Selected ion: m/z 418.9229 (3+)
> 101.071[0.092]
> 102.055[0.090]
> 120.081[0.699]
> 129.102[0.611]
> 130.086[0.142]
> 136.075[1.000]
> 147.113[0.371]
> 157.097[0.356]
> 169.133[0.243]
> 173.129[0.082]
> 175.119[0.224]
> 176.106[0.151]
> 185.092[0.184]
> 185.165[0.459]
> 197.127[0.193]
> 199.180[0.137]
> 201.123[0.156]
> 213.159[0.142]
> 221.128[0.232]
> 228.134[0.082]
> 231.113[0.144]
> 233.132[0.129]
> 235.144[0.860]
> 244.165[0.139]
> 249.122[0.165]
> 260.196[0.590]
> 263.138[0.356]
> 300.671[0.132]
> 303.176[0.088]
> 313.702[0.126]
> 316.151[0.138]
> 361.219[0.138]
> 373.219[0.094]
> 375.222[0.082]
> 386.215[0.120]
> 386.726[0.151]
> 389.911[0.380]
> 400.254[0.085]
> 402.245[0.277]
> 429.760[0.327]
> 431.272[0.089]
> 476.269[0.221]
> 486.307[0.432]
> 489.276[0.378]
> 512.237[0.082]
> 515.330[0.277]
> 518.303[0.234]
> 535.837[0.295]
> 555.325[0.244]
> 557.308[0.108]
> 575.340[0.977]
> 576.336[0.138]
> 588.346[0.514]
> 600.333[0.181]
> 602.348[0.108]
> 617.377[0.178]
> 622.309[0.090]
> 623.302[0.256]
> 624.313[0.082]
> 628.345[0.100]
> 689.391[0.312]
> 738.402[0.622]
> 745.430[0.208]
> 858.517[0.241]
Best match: SPVILQVSKGAR
Certainty: very high, 99%
Next best: -
Elemental formula: C55H99N17O16
Monoisotopic mass: 1253.7456 Da
Error: +1.0 ppm
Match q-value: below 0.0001
Neutral mass: 1253.747 Da
Order taken from the database: G10-A11
Interpreted peaks: y(1) +R (175.12) | y(3) +GA (303.18) | y(4) +K (431.27) | y(5) +S (518.30) | y(6) +V (617.38) | y(7) +Q (745.43) | y(7)++ (373.22) | y(8) +L (858.52) | y(8)++ (429.76) | y(9)++ +I (486.31) | y(10)++ +V (535.84) | y(11)+++ +P (389.91) | b(2) +SP (185.09) | a(2) (157.10) | immonium Q (101.07)

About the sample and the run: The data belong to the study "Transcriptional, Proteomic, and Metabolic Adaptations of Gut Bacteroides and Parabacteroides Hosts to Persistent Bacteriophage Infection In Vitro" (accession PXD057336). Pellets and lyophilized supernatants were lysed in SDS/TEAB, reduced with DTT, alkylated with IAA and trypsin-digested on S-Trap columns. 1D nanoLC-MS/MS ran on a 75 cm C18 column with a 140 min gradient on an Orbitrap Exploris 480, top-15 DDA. The proteins were cleaved with trypsin. Acquired on Orbitrap Exploris 480 with HCD.